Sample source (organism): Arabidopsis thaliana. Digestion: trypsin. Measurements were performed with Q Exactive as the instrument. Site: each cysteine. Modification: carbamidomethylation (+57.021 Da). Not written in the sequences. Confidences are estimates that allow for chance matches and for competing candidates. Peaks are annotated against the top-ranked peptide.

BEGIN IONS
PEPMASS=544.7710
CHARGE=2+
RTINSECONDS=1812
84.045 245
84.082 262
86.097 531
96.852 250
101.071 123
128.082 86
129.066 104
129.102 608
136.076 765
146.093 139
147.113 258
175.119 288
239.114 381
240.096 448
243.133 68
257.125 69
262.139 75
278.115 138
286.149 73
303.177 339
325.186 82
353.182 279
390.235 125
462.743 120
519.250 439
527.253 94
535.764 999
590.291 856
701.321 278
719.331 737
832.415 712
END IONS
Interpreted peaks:
175.119,y1+
303.177,y2+
519.250,y4+
590.291,y5+
719.331,y6+
832.415,y7+
257.125,b2+
286.149,y2-NH3+
701.321,y6-H2O+
239.114,b2-H2O+
240.096,b2-NH3+
353.182,b3-NH3+
101.071,a1+
535.764,p-H2O++
243.133,internal LE
84.045,imm(E-H2O)
86.097,imm(L/I)
Proposed sequence: QQLEASEQR [almost certain, 99%]
Modifications: none
Elemental formula: C43H73N15O18
Theoretical neutral mass: 1087.5258 Da
Error: +1.5 ppm
Explained intensity: 69%
Bonds covered: 6 of 8
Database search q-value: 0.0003